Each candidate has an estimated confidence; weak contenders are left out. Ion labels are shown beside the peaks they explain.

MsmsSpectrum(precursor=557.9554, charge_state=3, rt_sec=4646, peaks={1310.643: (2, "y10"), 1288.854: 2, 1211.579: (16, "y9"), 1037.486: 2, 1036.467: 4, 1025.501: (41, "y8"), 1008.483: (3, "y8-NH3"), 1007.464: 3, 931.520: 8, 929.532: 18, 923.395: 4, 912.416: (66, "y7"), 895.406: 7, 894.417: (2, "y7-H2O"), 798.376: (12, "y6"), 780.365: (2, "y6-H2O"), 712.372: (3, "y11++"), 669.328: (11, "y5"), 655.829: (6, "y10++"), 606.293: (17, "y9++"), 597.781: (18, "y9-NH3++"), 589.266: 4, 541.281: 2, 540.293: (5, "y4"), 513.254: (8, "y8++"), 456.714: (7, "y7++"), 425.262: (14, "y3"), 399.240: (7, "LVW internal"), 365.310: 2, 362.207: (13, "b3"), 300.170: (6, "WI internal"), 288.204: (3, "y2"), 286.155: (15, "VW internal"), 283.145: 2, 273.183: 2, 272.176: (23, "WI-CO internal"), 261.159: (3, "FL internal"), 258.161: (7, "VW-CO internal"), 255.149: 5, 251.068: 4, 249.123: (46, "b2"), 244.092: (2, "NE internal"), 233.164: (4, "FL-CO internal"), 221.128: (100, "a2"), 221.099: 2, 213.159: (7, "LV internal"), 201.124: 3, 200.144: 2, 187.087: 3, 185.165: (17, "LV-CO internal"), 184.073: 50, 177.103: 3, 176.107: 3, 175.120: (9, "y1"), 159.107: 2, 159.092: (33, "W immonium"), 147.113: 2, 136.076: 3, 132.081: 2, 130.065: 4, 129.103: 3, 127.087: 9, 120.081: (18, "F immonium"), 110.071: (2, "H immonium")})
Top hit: TFLVWINEEDHLR
Confidence in the match: confident, 99%
Molecular formula: C77H114N20O22 | Calculated mass: 1670.8417 Da | Precursor mass error: +1.6 ppm | Matched intensity: 77% | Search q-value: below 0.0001 | Source protein: Creatine kinase B-type (Ckb, Q04447) | Protein positions: 224-236 | Order taken from the database: T1-F2

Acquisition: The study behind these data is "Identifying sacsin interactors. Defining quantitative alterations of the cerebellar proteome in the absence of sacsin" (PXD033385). The study's record names Homo sapiens and Mus musculus. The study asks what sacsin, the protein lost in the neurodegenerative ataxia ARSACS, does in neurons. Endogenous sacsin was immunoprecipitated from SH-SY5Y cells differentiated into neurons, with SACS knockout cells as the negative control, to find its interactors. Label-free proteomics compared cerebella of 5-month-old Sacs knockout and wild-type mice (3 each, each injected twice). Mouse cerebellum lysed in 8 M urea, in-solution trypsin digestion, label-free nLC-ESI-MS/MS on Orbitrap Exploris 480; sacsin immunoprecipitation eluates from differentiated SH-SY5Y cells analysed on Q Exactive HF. Experimental condition: strain: C57BL/6; material: cerebellum; genotype: Sacs knockout; extract: whole tissue lysate (8 M urea); method: Orbitrap Exploris 480. The digest was prepared with trypsin. Note that fragmentation was by HCD.